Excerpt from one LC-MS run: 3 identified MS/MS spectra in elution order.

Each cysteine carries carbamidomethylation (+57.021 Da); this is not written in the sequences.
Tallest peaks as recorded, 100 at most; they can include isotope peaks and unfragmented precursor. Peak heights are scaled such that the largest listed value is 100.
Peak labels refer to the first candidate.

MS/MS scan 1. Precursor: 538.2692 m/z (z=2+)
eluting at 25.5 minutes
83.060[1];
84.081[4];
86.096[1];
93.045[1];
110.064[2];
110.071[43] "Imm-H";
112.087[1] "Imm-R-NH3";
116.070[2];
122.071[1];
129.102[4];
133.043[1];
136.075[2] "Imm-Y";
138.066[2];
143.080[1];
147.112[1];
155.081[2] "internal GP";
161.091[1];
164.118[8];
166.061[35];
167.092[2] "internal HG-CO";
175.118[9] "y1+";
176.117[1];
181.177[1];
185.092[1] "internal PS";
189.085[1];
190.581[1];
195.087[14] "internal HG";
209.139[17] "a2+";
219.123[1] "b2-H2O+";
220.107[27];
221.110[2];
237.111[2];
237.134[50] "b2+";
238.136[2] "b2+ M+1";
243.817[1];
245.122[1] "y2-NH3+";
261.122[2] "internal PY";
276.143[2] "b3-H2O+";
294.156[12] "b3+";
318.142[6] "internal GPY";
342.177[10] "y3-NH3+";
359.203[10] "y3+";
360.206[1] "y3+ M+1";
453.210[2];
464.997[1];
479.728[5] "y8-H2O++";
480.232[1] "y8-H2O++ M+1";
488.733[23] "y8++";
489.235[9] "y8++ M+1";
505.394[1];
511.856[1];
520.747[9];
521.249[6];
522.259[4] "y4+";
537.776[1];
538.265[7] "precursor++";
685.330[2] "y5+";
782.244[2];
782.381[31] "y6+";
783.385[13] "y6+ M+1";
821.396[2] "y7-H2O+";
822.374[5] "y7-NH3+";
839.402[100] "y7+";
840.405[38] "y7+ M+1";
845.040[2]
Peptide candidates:
* VHGPYYPSR	0.99
Mass error: -0.8 ppm; Explained intensity: 77%; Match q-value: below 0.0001; Order not shown by the fragments: P7-S8

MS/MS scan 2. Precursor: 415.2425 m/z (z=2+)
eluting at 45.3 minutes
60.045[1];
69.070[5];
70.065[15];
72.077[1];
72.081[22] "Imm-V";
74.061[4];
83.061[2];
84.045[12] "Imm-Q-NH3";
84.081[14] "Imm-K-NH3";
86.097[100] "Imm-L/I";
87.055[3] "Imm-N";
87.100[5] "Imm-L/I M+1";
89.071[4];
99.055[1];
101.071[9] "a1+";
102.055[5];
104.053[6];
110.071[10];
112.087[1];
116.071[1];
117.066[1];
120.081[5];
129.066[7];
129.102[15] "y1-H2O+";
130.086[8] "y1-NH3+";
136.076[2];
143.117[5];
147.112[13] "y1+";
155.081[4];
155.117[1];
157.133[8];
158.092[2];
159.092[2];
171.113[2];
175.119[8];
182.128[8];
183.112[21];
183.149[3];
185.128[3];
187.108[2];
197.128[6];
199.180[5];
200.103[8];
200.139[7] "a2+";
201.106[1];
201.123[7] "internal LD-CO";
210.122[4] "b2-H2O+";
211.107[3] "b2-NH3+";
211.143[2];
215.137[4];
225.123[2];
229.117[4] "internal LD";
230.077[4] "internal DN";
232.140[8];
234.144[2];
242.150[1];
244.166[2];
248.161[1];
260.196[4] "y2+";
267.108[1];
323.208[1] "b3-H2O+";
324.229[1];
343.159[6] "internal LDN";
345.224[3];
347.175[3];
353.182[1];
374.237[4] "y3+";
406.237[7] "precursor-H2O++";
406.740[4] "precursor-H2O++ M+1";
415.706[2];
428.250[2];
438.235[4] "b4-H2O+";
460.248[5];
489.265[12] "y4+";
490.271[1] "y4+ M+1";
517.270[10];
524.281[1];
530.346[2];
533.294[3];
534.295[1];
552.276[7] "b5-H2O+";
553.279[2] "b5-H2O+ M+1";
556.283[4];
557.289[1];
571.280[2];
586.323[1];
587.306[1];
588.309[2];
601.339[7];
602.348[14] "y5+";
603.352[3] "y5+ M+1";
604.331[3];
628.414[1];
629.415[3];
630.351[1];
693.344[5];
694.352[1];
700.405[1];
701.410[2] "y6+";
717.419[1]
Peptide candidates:
* QVLDNIK	0.99
Mass error: -0.1 ppm; Explained intensity: 54%; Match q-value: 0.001; Order not shown by the fragments: none

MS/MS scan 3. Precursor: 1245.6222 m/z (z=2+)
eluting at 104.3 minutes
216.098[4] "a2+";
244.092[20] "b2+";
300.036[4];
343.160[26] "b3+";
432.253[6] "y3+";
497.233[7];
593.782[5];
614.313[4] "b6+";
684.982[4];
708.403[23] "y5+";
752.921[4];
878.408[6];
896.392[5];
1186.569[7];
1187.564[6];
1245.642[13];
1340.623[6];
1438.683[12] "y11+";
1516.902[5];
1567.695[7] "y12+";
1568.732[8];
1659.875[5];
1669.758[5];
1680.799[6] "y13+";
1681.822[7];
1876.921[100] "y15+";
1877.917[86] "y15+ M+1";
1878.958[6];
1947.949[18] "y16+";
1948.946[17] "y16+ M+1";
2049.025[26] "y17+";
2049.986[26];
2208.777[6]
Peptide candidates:
* NEVVTAPVLEVEEEEDLYKER	0.99
Mass error: +5.0 ppm; Explained intensity: 73%; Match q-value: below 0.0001; Order not shown by the fragments: N1-E2, P7-V8, V11-D16, L17-Y18, K19-R21

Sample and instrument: The sample derives from Mytilus edulis. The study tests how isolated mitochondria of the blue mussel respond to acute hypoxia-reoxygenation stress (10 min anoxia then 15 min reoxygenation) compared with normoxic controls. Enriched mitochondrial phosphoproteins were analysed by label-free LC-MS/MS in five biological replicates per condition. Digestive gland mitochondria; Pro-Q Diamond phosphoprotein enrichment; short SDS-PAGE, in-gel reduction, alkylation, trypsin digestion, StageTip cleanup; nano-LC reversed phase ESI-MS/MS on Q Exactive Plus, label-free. The sample: material: digestive gland mitochondria; extract: phosphoprotein enrichment; treatment: normoxic control. Digest: trypsin.